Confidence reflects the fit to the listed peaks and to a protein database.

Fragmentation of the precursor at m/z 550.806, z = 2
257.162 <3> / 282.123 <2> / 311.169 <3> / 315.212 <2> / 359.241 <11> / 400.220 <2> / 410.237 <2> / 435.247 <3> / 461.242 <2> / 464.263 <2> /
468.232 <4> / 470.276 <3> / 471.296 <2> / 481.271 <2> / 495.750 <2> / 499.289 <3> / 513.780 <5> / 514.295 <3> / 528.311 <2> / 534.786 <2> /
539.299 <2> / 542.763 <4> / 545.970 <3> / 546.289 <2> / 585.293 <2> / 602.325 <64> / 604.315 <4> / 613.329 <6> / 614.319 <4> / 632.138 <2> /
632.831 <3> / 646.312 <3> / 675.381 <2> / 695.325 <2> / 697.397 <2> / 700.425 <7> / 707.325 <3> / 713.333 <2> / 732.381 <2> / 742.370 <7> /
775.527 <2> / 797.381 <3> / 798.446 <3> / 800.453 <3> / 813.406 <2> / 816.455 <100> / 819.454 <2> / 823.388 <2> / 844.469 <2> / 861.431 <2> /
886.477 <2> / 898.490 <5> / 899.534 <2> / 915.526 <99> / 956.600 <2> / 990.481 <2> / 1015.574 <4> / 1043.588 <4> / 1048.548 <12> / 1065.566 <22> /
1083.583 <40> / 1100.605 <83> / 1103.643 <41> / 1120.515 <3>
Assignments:
257.162: a3
359.241: y3
400.220: y6-NH3²⁺
470.276: y4-H2O
471.296: a4
481.271: b4-H2O
499.289: b4
513.780: y8-NH3²⁺
585.293: y5-NH3
602.325: y5
613.329: b5
742.370: b6
798.446: y6-H2O
813.406: b7
816.455: y6
898.490: y7-NH3
915.526: y7
1043.588: y8
1100.605: prec
Possible peptides:
#1 GQVK[+86.0368]NEALR (0.90)
Theoretical neutral mass: 1099.5986 Da | Share of listed intensity explained: 65% | Backbone bonds with an ion: 7 of 8 | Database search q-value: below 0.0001 | Protein: Cell division cycle protein 23 homolog (Cdc23, Q8BGZ4) | Organism: Mus musculus | Neutral mass: 1099.597 Da

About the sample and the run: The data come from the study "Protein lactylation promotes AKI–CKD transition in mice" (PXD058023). The sample is from Mus musculus. Sample conditions: material: kidney. Proteins were cut into peptides with trypsin. Recorded on timsTOF Pro. Processing: isotope clusters collapsed and converted to charge 1; other peaks left as measured.